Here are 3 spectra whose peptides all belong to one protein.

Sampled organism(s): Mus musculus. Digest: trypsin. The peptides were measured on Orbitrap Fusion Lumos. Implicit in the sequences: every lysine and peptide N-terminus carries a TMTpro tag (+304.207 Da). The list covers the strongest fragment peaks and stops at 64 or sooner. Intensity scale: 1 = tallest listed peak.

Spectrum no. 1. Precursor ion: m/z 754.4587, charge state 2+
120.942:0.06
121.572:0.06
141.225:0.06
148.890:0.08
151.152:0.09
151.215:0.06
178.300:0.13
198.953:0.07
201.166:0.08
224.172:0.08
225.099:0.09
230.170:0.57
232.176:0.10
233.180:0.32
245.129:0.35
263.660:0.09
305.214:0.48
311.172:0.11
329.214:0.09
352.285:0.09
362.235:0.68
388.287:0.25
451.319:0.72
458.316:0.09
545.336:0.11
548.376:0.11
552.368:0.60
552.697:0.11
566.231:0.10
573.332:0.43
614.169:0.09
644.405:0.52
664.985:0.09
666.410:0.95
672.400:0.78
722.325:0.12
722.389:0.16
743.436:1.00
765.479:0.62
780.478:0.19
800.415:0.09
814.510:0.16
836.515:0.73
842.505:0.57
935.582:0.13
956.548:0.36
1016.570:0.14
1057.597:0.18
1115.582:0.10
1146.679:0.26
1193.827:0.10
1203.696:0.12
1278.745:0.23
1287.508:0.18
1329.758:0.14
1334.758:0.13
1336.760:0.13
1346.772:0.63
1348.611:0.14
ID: GPNVAVNTK
Match probability: 99%
Not ruled out: none close
Fragment assignments:
ion	m/z
y1	451.32
y2	552.37
y3	666.41
y4	765.48
y5	836.52
y6	935.58
y8	1146.68
b1	362.24
b3	573.33
b4	672.40
b5	743.44
b6	842.51
b7	956.55
b8	1057.60
a3	545.34
a4	644.41
a6	814.51
internal PNV	311.17
tag ion	305.21

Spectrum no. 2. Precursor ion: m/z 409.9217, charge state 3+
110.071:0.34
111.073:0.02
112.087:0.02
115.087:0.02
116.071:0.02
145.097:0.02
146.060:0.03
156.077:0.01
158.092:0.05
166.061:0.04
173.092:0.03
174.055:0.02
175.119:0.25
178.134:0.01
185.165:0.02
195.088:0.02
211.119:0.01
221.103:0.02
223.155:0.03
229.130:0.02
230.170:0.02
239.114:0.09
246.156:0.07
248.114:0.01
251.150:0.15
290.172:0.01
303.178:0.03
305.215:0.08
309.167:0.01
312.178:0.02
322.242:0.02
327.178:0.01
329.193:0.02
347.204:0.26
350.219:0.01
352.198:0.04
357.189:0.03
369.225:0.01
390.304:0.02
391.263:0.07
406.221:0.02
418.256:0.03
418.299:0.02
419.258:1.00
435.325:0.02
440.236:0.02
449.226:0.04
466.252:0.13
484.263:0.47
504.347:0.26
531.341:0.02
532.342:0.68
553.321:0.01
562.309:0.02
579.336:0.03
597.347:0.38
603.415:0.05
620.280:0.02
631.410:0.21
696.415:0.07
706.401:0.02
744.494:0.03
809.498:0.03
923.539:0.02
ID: NLVLHTAR
Match probability: 99%
Not ruled out: none close
Fragment assignments:
ion	m/z
y1	175.12
y2	246.16
y3	347.20
y4	484.26
y5	597.35
y6	696.42
y7	809.50
b1	419.26
b2	532.34
b3	631.41
b4	744.49
y1-NH3	158.09
y2-NH3	229.13
y3-H2O	329.19
y4-H2O	466.25
y5-H2O	579.34
y5-H2O^2	290.17
a1	391.26
a2	504.35
a3	603.42
internal TA-CO	145.10
internal TA	173.09
internal HT-CO	211.12
internal HT-H2O	221.10
internal LH-CO	223.16
internal HT	239.11
internal LH	251.15
internal VLH	350.22
internal LHT	352.20
immonium H	110.07
immonium R-NH3	112.09
tag ion	305.22
immonium H+i	111.07

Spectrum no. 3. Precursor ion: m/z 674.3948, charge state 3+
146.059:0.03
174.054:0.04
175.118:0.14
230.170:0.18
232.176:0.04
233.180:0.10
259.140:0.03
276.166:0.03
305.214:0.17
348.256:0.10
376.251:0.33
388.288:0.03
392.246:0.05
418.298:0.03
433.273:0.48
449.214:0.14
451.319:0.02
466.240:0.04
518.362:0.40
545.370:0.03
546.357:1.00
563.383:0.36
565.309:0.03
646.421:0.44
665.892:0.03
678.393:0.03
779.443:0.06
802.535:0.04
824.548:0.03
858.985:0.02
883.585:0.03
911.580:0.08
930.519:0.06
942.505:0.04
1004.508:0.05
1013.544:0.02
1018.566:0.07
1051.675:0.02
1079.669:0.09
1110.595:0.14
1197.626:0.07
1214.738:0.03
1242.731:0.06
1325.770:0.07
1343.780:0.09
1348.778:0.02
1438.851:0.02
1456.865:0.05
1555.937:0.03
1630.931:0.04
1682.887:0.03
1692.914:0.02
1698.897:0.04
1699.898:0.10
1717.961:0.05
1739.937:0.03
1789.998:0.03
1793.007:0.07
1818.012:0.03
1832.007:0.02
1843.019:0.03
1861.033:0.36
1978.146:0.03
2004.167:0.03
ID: SKSPAYTLVW[Trp->Kynurenin]TR
Match probability: 90%
Not ruled out: none close
Fragment assignments:
ion	m/z
y1	175.12
y2	276.17
y3	466.24
y4	565.31
y5	678.39
y6	779.44
y7	942.51
y8	1013.54
y9	1110.60
y10	1197.63
b1	392.25
b2	824.55
b3	911.58
b5	1079.67
b6	1242.73
b7	1343.78
b8	1456.87
b9	1555.94
y2-NH3	259.14
y3-NH3	449.21
b7-H2O	1325.77
b8-H2O	1438.85
a3	883.59
a5	1051.68
a6	1214.74
tag ion	305.21

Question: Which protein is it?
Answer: Basement membrane-specific heparan sulfate proteoglycan core protein (Hspg2, Q05793).